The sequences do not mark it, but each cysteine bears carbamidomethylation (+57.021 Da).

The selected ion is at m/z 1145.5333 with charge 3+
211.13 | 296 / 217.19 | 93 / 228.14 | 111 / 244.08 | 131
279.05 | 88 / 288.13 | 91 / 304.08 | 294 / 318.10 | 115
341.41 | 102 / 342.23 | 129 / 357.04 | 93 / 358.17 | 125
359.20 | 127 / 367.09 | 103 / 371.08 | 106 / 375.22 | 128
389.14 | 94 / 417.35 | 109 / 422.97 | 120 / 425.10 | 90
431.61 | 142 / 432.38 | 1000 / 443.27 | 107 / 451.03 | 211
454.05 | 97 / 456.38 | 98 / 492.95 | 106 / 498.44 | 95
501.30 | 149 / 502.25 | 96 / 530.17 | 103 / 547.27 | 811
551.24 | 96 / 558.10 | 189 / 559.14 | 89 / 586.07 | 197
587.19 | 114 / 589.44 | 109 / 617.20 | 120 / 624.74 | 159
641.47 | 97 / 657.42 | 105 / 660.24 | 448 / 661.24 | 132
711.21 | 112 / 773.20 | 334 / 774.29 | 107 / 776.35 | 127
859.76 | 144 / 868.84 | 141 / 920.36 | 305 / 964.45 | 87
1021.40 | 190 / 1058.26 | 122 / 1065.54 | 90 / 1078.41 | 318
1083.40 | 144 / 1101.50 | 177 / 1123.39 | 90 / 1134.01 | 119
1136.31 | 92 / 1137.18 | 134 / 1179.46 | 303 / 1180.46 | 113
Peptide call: ETGEVKDQDVFMGDFPIMTDTGTFIIN(deam)GAER
ID confidence: very strong, 98%
Modified residues: deamidation on N27
Formula: C149H228N36O53S2
Calculated mass: 3433.5694 Da
Precursor error: +2.5 ppm
Matched intensity: 53%
Cleavages seen: 15 of 30
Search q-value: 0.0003
Protein's organism: Bacillus subtilis
Measured neutral mass: 3433.578 Da
Order taken from the database: E1-G3, E4-V10, M12-D14, P16-D20, E30-R31
Peaks accounted for:
211.13 | 296 unassigned / 217.19 | 93 unassigned / 228.14 | 111 unassigned / 244.08 | 131 unassigned
279.05 | 88 unassigned / 288.13 | 91 b(3) / 304.08 | 294 y(2) / 318.10 | 115 unassigned
341.41 | 102 unassigned / 342.23 | 129 unassigned / 357.04 | 93 y(3)-H2O / 358.17 | 125 unassigned
359.20 | 127 unassigned / 367.09 | 103 unassigned / 371.08 | 106 unassigned / 375.22 | 128 y(3)
389.14 | 94 unassigned / 417.35 | 109 unassigned / 422.97 | 120 unassigned / 425.10 | 90 unassigned
431.61 | 142 unassigned / 432.38 | 1000 y(4) / 443.27 | 107 unassigned / 451.03 | 211 unassigned
454.05 | 97 unassigned / 456.38 | 98 unassigned / 492.95 | 106 unassigned / 498.44 | 95 unassigned
501.30 | 149 unassigned / 502.25 | 96 unassigned / 530.17 | 103 y(5)-NH3 / 547.27 | 811 y(5)
551.24 | 96 b(10)++ / 558.10 | 189 unassigned / 559.14 | 89 unassigned / 586.07 | 197 unassigned
587.19 | 114 unassigned / 589.44 | 109 unassigned / 617.20 | 120 unassigned / 624.74 | 159 b(11)++
641.47 | 97 unassigned / 657.42 | 105 unassigned / 660.24 | 448 y(6) / 661.24 | 132 y(6) iso1
711.21 | 112 unassigned / 773.20 | 334 y(7) / 774.29 | 107 y(7) iso1 / 776.35 | 127 b(14)++
859.76 | 144 unassigned / 868.84 | 141 y(16)++ / 920.36 | 305 y(8) / 964.45 | 87 unassigned
1021.40 | 190 y(9) / 1058.26 | 122 unassigned / 1065.54 | 90 unassigned / 1078.41 | 318 y(10)
1083.40 | 144 b(10)-H2O / 1101.50 | 177 b(10) / 1123.39 | 90 unassigned / 1134.01 | 119 unassigned
1136.31 | 92 unassigned / 1137.18 | 134 unassigned / 1179.46 | 303 y(11) / 1180.46 | 113 y(11) iso1

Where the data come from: The analysed material came from Bacillus subtilis subsp. subtilis NCIB 3610 = ATCC 6051 = DSM 10. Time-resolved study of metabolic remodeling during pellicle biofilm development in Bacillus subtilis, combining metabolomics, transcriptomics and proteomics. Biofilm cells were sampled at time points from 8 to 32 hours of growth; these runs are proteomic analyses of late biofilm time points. Conditions of this sample: strain: NCIB 3610; material: pellicle biofilm cells; time: 32 h. The enzyme used for digestion was trypsin. Fragment ions were generated by HCD. Fragment masses are of low resolution, good to about 0.5 m/z.